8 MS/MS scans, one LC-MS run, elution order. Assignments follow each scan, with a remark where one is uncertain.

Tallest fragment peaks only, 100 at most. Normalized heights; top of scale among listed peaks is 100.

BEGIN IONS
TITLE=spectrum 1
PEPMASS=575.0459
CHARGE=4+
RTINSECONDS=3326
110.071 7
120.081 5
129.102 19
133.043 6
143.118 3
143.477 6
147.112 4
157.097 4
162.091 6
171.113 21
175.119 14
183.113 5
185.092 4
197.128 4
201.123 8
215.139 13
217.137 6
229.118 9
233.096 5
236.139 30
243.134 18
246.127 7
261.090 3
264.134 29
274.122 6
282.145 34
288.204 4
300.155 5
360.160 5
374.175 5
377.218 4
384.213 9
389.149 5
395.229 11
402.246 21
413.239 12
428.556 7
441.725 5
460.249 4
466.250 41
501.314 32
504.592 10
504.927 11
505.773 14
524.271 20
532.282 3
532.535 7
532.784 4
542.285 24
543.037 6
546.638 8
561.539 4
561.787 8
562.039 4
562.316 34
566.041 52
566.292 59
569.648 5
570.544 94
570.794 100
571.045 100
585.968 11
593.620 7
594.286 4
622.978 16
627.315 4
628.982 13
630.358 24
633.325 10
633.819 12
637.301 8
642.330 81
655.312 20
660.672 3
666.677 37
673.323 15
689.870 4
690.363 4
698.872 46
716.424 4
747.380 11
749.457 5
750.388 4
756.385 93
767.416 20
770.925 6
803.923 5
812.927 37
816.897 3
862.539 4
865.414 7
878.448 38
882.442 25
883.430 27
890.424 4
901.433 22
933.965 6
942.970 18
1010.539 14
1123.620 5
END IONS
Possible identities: {"[+42.0106]-EKIEMLDLC[+57.0215]LKDHEVNIR": "70%"}
Marked peaks: imm H (110.071), imm C(cam) (133.043), y1 (175.119), int(LD-CO) (201.123), int(IE-CO) (215.139), int(LD) (229.118), int(EM-CO) (233.096), int(IE) (243.134), int(LC[+57.0215]-CO) (246.127), int(EM) (261.090), int(LC[+57.0215]) (274.122), b2-H2O (282.145), y2 (288.204), b2 (300.155), int(MLD) (360.160), int(IEM) (374.175), y6(2+) (384.213), int(DLC[+57.0215]) (389.149), b3-H2O (395.229), y3 (402.246), b3 (413.239), y10(3+) (428.556), y7(2+) (441.725), y11(3+) (466.250), y4 (501.314), y12(3+) (504.592), y12(3+)+i (504.927), y8(2+) (505.773), b4-H2O (524.271), y17(4+) (532.282), y17(4+)+i (532.535), y17(4+)+2i (532.784), b4 (542.285), y9(2+) (562.316), p-H2O(4+) (570.544), p-NH3(4+) (570.794), p-NH3(4+)+i (571.045), y14(3+) (585.968), y15(3+) (628.982), y5 (630.358), y10-H2O(2+) (633.325), y10-NH3(2+) (633.819), y10(2+) (642.330), b5-H2O (655.312), y16(3+) (666.677), b5 (673.323), y11-H2O(2+) (689.870), y11-NH3(2+) (690.363), y11(2+) (698.872), y12-H2O(2+) (747.380), y6-NH3 (750.388), y12(2+) (756.385), y6 (767.416), y13-H2O(2+) (803.923), y13(2+) (812.927), y7-NH3 (865.414), y14(2+) (878.448), y7 (882.442), b7-H2O (883.430), b14-NH3(2+) (890.424), b7 (901.433), y15-H2O(2+) (933.965), y15(2+) (942.970), y8 (1010.539), y9 (1123.620)

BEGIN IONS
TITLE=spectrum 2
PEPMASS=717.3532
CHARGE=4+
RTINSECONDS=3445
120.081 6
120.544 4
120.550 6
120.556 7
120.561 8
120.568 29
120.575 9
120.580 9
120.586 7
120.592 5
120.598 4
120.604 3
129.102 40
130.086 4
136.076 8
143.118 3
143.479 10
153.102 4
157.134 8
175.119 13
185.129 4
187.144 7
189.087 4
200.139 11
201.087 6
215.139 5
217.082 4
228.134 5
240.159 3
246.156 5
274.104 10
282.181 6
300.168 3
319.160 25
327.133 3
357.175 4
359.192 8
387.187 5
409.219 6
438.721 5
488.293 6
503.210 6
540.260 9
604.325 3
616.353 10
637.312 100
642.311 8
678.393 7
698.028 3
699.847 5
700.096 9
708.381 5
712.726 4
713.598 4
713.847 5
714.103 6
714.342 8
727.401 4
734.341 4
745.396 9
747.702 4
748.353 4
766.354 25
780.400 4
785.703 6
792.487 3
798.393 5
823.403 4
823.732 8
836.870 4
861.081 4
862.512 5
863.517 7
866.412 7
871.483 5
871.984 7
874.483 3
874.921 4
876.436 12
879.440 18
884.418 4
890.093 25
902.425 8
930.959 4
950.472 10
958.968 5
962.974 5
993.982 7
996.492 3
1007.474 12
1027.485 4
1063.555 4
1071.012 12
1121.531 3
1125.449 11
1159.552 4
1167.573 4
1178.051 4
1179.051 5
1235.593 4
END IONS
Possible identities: {"TN[+0.9840]GIMTGGYNDPGNKPALIALEPMYAR picked at isotope +1": "90%"}
Chemical formula: C125H197N33O40S2
Marked peaks: imm Y (136.076), y1 (175.119), a2 (189.087), b2 (217.082), y2 (246.156), b3 (274.104), int(PAL) (282.181), int(GNK) (300.168), y5(2+) (319.160), a4 (359.192), b4 (387.187), y3 (409.219), y4 (540.260), y5 (637.312), y6 (766.354), b17-NH3(2+) (836.870), y7 (879.440), y8 (950.472), b20(2+) (993.982), y9 (1063.555), b11 (1125.449)

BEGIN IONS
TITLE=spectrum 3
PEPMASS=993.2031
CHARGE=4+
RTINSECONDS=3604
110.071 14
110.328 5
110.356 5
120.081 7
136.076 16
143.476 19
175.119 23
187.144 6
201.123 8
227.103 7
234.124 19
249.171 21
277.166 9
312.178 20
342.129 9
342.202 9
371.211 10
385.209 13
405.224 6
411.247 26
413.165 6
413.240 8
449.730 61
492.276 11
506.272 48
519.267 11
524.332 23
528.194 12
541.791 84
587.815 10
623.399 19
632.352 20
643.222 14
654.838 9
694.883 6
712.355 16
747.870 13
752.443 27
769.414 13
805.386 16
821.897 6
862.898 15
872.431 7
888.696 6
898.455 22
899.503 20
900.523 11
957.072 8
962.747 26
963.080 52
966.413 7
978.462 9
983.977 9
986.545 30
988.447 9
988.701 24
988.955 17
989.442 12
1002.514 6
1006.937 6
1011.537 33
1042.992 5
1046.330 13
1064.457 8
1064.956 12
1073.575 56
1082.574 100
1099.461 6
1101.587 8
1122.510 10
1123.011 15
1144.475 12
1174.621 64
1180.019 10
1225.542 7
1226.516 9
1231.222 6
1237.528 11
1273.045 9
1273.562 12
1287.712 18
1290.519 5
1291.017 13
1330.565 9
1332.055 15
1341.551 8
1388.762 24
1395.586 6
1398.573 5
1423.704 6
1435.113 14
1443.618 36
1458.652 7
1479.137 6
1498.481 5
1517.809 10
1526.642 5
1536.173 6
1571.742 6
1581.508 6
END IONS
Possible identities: {"[+28.0313]-LHQNLHELAPEDADDC[+57.0215]QDC[+57.0215]YETLTSSFEVIVHR": "90%"}
Chemical formula: C169H257N47O60S2
Marked peaks: imm H (110.071), imm F (120.081), imm Y (136.076), y1 (175.119), y2 (312.178), int(PED) (342.129), int(EVI) (342.202), y3 (411.247), int(APED) (413.165), y4 (524.332), int(PEDAD) (528.194), y10(2+) (587.815), y5 (623.399), int(PEDADD) (643.222), y12(2+) (694.883), y6 (752.443), y7 (899.503), y24(3+) (962.747), y24(3+)+i (963.080), b24(3+) (966.413), y16(2+) (978.462), y8 (986.545), p-H2O(4+) (988.701), p-NH3(4+) (988.955), y9 (1073.575), y18(2+) (1122.510), y18(2+)+i (1123.011), y10 (1174.621), y19(2+) (1180.019), y31(3+) (1231.222), y20(2+) (1237.528), y21(2+) (1273.045), y11 (1287.712), y22(2+) (1330.565), y12 (1388.762), y24-NH3(2+) (1435.113), y24(2+) (1443.618), y25(2+) (1479.137), y13 (1517.809), b26(2+) (1536.173)

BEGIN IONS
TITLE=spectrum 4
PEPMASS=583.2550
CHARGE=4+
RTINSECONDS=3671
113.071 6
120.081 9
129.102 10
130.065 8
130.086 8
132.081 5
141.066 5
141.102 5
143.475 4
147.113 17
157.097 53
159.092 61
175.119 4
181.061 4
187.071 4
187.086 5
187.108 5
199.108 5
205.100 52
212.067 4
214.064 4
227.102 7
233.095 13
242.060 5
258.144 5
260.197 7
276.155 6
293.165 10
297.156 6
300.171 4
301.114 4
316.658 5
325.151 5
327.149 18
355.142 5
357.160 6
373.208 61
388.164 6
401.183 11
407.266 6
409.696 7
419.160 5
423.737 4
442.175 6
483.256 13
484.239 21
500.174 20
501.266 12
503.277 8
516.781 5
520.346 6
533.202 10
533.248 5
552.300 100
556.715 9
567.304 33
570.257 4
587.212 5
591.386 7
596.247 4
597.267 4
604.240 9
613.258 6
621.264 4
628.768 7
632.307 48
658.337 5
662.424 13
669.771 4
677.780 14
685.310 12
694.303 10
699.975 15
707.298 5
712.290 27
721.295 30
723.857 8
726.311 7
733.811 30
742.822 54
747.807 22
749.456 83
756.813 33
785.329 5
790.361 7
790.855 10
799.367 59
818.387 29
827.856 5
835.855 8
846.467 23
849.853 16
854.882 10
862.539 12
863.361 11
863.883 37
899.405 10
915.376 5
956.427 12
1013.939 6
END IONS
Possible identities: no peptide assigned

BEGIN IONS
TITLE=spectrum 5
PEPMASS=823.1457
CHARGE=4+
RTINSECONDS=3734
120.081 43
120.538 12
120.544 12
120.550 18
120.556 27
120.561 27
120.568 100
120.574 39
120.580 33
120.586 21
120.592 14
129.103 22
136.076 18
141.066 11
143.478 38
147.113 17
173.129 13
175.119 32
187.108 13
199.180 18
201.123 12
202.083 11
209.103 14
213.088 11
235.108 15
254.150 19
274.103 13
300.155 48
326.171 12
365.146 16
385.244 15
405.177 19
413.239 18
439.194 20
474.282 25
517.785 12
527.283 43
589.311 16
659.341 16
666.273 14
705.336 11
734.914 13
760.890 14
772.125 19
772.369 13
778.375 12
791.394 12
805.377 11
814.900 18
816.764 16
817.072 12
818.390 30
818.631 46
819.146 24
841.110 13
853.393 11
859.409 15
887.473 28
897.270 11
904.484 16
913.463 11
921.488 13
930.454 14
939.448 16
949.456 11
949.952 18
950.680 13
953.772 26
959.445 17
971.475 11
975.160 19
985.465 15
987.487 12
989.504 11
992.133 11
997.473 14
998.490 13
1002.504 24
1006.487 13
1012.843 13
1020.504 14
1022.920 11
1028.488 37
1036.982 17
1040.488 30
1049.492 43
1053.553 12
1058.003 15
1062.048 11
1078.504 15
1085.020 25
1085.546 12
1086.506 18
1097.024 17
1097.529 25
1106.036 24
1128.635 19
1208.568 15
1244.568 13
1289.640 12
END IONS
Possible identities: none found

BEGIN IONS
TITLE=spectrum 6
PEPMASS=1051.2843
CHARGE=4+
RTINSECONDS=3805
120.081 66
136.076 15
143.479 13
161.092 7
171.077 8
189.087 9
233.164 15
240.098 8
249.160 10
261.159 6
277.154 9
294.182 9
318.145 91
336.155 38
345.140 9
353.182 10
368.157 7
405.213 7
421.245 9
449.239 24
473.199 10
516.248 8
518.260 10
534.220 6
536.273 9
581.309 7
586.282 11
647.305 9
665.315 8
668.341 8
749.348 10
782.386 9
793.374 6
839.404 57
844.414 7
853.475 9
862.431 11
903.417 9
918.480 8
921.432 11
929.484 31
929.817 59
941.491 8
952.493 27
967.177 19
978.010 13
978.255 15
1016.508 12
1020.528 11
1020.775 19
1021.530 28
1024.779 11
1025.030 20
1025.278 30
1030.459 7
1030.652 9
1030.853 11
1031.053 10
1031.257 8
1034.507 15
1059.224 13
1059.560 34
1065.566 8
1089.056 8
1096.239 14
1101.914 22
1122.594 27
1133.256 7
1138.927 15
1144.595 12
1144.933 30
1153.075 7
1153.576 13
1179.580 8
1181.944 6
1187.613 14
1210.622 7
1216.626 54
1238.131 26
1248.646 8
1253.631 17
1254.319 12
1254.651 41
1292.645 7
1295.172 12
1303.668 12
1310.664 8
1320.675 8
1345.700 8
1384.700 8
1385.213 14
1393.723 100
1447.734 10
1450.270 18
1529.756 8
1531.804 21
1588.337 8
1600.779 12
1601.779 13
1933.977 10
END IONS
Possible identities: unidentified

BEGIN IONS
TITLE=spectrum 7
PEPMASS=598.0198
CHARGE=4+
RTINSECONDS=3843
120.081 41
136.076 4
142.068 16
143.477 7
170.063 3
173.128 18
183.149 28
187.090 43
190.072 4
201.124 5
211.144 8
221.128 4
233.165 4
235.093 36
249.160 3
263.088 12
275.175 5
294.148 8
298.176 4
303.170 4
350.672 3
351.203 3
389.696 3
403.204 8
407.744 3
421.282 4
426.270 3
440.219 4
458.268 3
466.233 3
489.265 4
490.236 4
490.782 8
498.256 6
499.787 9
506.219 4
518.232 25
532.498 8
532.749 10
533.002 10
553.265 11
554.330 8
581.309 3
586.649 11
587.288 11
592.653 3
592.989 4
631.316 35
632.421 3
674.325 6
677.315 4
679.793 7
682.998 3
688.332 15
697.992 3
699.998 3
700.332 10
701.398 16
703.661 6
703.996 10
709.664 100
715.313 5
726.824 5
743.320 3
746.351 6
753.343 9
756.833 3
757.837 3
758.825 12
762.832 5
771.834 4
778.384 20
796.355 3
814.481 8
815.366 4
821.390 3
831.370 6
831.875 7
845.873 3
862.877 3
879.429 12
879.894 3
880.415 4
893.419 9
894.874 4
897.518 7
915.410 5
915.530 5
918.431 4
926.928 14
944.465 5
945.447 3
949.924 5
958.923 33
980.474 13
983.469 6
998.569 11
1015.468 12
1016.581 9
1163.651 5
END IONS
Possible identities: unassigned

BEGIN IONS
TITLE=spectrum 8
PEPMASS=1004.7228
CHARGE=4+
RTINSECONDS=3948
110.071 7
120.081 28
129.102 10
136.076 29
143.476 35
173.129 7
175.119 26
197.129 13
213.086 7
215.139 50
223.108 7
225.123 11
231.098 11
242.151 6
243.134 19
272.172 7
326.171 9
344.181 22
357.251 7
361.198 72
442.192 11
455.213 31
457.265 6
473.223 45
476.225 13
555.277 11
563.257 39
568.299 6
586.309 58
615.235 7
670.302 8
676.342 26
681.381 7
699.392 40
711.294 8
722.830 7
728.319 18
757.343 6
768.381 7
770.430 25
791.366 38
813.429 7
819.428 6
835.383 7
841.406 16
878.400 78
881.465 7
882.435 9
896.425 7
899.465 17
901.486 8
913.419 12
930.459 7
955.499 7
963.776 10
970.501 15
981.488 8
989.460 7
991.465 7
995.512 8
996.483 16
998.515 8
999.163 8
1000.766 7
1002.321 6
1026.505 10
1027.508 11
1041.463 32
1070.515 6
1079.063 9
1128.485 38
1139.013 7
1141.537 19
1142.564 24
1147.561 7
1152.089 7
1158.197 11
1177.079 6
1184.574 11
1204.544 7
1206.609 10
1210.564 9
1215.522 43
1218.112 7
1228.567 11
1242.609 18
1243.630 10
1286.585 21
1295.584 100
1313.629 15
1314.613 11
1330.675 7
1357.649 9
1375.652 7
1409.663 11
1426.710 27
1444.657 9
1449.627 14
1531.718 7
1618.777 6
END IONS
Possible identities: {"[+42.0106]-SITEIIAEADNNIPSEQIDKDIDSFSSYSDISDWR": "85%"}
Chemical formula: C173H263N43O67
Marked peaks: imm F (120.081), imm Y (136.076), y1 (175.119), int(TE-H2O) (213.086), a2 (215.139), b2-H2O (225.123), int(TE) (231.098), int(QI) (242.151), b2 (243.134), b3-H2O (326.171), b3 (344.181), y2 (361.198), int(PSEQ) (442.192), b4-H2O (455.213), int(ITEI) (457.265), b4 (473.223), y3 (476.225), int(PSEQI) (555.277), y4 (563.257), b5-H2O (568.299), b5 (586.309), int(PSEQID) (670.302), y5 (676.342), b6-H2O (681.381), b6 (699.392), b7 (770.430), y6 (791.366), y7 (878.400), b8-H2O (881.465), b8 (899.465), b9 (970.501), y8 (1041.463), y9 (1128.485), y19(2+) (1139.013), y10 (1215.522), y22-H2O(2+) (1286.585), y22(2+) (1295.584), b12 (1313.629), b13-NH3 (1409.663), b13 (1426.710), y12 (1449.627)

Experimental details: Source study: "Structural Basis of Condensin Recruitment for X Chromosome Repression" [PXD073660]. The analysed material came from Caenorhabditis elegans. Recombinant proteins cross-linked with 0.5 mM BS3, cross-linked bands excised from SDS-PAGE, in-gel trypsin digest; Vanquish Neo with 50 cm µPAC Neo column, 60 min gradient; Orbitrap Ascend DDA, stepped HCD. Sample conditions: treatment: BS3 cross-linking; dose: 0.5 mM BS3; extract: in-gel trypsin digest of cross-linked bands. The proteins had been digested by trypsin. The measurements were made on Orbitrap Ascend.